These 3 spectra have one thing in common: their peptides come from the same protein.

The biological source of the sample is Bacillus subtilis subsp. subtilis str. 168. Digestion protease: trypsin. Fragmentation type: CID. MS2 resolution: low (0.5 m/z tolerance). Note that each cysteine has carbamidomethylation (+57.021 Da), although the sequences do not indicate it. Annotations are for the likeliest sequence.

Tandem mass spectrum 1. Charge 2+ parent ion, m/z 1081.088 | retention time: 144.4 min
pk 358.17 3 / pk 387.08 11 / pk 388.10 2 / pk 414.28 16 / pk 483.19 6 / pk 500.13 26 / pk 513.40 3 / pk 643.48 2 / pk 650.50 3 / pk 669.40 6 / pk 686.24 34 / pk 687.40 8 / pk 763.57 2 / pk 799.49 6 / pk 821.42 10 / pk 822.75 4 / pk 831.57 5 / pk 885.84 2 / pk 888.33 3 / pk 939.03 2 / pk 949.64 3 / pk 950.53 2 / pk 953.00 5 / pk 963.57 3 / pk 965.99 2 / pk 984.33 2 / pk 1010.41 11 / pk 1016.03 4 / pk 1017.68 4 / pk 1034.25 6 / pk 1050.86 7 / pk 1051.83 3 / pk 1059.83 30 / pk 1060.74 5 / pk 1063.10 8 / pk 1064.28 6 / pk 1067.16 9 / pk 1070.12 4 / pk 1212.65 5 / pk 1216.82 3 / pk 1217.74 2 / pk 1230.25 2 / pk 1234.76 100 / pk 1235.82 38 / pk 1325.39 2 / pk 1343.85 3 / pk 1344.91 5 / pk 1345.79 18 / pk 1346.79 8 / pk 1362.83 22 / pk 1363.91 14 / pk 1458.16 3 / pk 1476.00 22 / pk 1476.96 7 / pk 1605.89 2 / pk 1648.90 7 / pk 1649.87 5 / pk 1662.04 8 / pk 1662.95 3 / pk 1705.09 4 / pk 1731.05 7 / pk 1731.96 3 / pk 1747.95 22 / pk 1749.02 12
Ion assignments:
mz,ion
414.28,y(4)
513.40,y(5)
650.50,y(6)
763.57,y(7)
963.57,y(9)
1050.86,y(10)
1234.76,y(12)
1362.83,y(13)
1476.00,y(14)
1662.04,y(15)
831.57,y(15)²⁺
1010.41,y(18)²⁺
387.08,b(3)
500.13,b(4)
686.24,b(5)
799.49,b(6)
1648.90,b(14)
1747.95,b(15)
1216.82,y(12)-H2O
1344.91,y(13)-H2O
1345.79,y(13)-NH3
1731.05,b(15)-NH3
388.10,b(3) 13C
687.40,b(5) 13C
1051.83,y(10) 13C
1235.82,y(12) 13C
1346.79,y(13)-NH3 13C
1363.91,y(13) 13C
1476.96,y(14) 13C
1649.87,b(14) 13C
1662.95,y(15) 13C
1731.96,b(15)-NH3 13C
1749.02,b(15) 13C
Call: (carb)-VDELWIQPSSSLLHVPVAK
ID confidence: good

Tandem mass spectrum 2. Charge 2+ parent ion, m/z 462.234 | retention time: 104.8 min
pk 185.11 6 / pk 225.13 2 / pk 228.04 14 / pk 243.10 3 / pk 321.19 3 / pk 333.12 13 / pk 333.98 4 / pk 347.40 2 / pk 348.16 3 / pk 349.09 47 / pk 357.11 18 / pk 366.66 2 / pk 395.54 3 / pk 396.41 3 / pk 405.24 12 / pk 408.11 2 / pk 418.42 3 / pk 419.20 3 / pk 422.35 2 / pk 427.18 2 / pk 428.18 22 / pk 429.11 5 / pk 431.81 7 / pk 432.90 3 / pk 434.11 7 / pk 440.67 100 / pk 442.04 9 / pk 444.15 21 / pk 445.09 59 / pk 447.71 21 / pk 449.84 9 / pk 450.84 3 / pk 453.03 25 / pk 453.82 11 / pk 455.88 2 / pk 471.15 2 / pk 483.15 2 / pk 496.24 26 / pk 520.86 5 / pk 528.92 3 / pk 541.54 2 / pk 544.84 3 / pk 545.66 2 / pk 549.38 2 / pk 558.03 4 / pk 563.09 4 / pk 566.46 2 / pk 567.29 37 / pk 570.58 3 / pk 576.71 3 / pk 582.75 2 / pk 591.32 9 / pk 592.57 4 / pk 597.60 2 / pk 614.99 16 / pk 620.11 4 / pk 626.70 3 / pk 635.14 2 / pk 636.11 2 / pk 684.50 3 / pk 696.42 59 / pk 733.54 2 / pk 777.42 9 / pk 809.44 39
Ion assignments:
mz,ion
333.12,y(2)
496.24,y(3)
567.29,y(4)
696.42,y(5)
349.09,y(5)²⁺
809.44,y(6)
405.24,y(6)²⁺
228.04,b(2)
357.11,b(3)
428.18,b(4)
591.32,b(5)
777.42,b(6)
453.03,precursor-H2O²⁺
429.11,b(4) 13C
Call: (carb)-ALEAYWK
ID confidence: good

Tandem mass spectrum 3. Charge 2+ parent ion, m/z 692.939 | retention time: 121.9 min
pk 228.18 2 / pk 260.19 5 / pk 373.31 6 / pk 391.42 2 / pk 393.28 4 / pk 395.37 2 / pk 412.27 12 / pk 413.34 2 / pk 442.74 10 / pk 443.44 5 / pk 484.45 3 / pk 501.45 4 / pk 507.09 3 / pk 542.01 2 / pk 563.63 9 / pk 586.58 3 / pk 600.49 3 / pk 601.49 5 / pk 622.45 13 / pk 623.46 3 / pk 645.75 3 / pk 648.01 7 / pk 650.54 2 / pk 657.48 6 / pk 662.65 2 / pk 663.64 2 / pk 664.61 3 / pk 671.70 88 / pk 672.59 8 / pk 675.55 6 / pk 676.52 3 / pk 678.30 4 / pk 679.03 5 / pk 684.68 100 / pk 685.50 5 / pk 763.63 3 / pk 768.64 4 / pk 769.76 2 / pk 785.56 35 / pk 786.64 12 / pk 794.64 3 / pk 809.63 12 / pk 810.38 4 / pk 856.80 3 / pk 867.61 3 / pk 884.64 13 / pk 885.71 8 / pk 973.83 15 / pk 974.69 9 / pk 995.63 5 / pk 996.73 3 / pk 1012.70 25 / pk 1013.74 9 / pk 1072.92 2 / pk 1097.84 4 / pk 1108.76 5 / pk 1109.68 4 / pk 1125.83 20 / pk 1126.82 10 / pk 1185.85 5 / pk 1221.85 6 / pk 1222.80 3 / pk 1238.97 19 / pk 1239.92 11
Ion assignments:
mz,ion
260.19,y(2)
373.31,y(3)
501.45,y(4)
600.49,y(5)
763.63,y(6)
973.83,y(8)
1072.92,y(9)
1185.85,y(10)
412.27,b(3)
622.45,b(5)
785.56,b(6)
884.64,b(7)
1012.70,b(8)
1125.83,b(9)
563.63,b(9)²⁺
1238.97,b(10)
484.45,y(4)-NH3
395.37,b(3)-NH3
768.64,b(6)-NH3
867.61,b(7)-NH3
995.63,b(8)-NH3
1108.76,b(9)-NH3
1221.85,b(10)-NH3
413.34,b(3) 13C
623.46,b(5) 13C
769.76,b(6)-NH3 13C
786.64,b(6) 13C
885.71,b(7) 13C
974.69,y(8) 13C
996.73,b(8)-NH3 13C
1013.74,b(8) 13C
1109.68,b(9)-NH3 13C
1126.82,b(9) 13C
1222.80,b(10)-NH3 13C
1239.92,b(10) 13C
Call: (carb)-RLVPLYVQLLK
ID confidence: good

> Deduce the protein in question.
5-methyltetrahydropteroyltriglutamate--homocysteine methyltransferase (metE, P80877).

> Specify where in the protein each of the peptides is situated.
ALEAYWK (23-29), RLVPLYVQLLK (181-191), VDELWIQPSSSLLHVPVAK (315-333).

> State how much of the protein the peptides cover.
Coverage: 37 of 762 residues, 5%.